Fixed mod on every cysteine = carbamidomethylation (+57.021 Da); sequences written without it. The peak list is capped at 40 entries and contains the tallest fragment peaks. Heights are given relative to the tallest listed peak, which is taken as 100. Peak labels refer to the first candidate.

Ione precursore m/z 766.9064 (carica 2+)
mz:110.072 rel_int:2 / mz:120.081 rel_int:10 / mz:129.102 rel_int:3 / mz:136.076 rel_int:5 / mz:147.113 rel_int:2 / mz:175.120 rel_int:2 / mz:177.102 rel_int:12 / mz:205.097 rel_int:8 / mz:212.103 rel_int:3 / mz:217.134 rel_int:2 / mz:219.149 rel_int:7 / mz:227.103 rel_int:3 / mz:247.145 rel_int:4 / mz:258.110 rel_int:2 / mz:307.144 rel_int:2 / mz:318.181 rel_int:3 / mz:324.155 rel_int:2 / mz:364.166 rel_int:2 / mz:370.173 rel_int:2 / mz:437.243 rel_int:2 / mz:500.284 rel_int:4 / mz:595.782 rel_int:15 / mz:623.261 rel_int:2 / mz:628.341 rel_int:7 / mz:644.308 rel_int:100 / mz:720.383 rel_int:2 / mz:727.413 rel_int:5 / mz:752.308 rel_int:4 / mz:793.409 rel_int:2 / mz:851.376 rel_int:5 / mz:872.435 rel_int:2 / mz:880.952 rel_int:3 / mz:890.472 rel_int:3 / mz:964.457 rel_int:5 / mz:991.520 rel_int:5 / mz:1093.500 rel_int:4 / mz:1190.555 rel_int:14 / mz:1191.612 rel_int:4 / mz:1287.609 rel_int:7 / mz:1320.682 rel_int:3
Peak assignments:
720.383 → y(6)
258.110 → b(3) +EAG
110.072 → H immonium
Ranked matches: {"EAGVETLIHISHLN": "45%", "KKGAVVDEASLAGCK": "10%"}
More than one peptide fits the precursor and some of the fragments.
Precursor neutral mass: 1531.798 Da

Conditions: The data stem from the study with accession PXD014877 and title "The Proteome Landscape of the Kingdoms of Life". Conditions of this sample: organism: Gallus gallus; fraction: high-pH fraction 7. Digestion: trypsin. Instrument: Q Exactive (fragmentation by HCD).